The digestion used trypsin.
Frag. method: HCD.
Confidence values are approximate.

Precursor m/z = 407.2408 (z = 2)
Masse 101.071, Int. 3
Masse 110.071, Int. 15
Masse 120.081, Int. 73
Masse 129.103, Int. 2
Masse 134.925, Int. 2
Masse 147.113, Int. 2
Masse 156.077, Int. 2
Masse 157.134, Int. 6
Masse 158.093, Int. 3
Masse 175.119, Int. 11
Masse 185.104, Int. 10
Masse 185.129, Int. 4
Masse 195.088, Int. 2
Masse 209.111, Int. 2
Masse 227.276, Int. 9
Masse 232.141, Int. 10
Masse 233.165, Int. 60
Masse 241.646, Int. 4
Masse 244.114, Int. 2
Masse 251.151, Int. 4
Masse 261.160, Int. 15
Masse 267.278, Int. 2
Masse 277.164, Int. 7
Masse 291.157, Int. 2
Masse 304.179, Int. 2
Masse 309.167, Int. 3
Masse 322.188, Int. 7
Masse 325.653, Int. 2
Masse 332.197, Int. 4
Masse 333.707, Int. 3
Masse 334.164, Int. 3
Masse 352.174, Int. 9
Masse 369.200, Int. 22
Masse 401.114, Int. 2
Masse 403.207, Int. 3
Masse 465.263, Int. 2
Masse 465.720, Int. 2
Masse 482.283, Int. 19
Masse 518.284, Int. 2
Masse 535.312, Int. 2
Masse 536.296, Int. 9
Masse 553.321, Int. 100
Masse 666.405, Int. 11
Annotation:
- Imm-H, 110.071
- Imm-F, 120.081
- internal-IA-CO, 157.134
- y1-NH3, 158.093
- y1, 175.119
- internal-IA, 185.129
- internal-HG, 195.088
- y2, 232.141
- a2, 233.165
- y4^2+, 241.646
- internal-LH, 251.151
- b2, 261.160
- y5^2+, 277.164
- internal-ALH, 322.188
- b3, 332.197
- y6^2+, 333.707
- y3-NH3, 352.174
- y3, 369.200
- y4, 482.283
- y5-NH3, 536.296
- y5, 553.321
- y6, 666.405
ID: FIALHGR (very high)
Formula: C38H60N12O8
Calculated mass: 812.4657 Da
Mass error: +1.6 ppm
Bond coverage: 6 of 6
Peptide ends: one end was not made by the enzyme